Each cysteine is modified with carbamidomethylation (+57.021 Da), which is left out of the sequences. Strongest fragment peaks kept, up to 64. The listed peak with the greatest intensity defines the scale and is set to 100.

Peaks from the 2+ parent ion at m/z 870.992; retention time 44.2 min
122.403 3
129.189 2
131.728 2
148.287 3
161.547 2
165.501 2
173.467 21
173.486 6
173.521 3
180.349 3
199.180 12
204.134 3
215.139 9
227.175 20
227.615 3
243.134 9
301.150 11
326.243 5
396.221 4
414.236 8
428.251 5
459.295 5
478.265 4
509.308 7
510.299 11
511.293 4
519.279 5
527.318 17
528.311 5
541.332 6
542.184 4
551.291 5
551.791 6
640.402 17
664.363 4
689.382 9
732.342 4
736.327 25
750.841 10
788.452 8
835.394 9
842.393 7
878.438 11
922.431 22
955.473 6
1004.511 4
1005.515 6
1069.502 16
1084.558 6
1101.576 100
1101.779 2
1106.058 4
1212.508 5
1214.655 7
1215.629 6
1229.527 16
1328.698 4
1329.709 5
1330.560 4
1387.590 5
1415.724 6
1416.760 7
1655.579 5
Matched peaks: a2 at 199.180; b2 at 227.175; int VSN at 301.150; b3 at 326.243; int IVSN at 414.236; y4 at 459.295; b5-H2O at 509.308; b5-NH3 at 510.299; b5 at 527.318; y10(2+) at 551.291; y10(2+) iso1 at 551.791; b6 at 640.402; y6 at 689.382; y7 at 788.452; y9 at 1004.511; y10-NH3 at 1084.558; y10 at 1101.576; y11 at 1214.655; y12 at 1328.698; y12 iso1 at 1329.709; y13 at 1415.724
Top candidate: IIVSNLPTDVTEAQIK - confident
Modified residues: none | Elemental formula: C77H133N19O26 | Backbone bonds with an ion: 9 of 15 | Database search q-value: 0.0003 | Protein match: RNA binding protein Mlo3 (mlo3, B6JYQ2) | Location: 55-70 | Organism: Schizosaccharomyces japonicus | Observed mass: 1739.969 Da
Probably mixed in: EILGTCFSVGCTVDGK, charge 2, m/z 871.91; its peaks: y2 at 204.134; b2 at 243.134; y5 at 519.279; y7 at 736.327; y8 at 835.394; y9 at 922.431; y11 at 1229.527; y13 at 1387.590

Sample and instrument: Source organism: Schizosaccharomyces japonicus. Sample conditions: material: vegetative cells; genotype: Pab2-TurboID fusion; treatment: bait: Pab2-TurboID proximity labeling; extract: streptavidin enrichment of biotinylated proteins. Digestion: trypsin. Instrument used: Orbitrap Fusion. Fragmentation used: HCD.